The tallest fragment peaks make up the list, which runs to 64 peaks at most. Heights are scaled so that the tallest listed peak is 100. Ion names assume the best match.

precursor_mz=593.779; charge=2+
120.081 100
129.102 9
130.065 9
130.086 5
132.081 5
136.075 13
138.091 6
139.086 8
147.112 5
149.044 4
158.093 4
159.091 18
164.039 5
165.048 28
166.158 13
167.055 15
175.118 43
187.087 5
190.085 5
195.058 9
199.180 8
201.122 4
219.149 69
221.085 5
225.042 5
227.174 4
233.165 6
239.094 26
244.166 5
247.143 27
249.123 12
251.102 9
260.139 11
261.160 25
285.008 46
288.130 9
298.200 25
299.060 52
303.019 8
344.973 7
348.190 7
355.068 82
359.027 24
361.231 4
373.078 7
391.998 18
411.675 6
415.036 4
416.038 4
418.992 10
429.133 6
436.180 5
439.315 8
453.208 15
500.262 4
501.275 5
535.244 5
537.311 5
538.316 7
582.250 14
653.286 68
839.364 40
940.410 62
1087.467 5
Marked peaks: 120.081 = immonium F, 136.075 = immonium Y, 158.093 = y1-NH3, 159.091 = immonium W, 175.118 = y1, 219.149 = a2, 247.143 = b2, 249.123 = internal FT, 348.190 = b3, 411.675 = y6-NH3^2, 436.180 = y3-NH3, 453.208 = y3, 582.250 = y4, 653.286 = y5, 839.364 = y6, 940.410 = y7
Candidates, best first:
1) VFTWAEYDR, 99%
Bonds covered: 6 of 8 | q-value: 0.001 | Measured neutral mass: 1185.543 Da | Residues the ladder does not order: V1-F2, Y7-D8

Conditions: Peptides were generated by digestion with trypsin. Recorded on Q Exactive. The peak lists were processed by MaxQuant, which moves fragments of known charge to their 1+ m/z.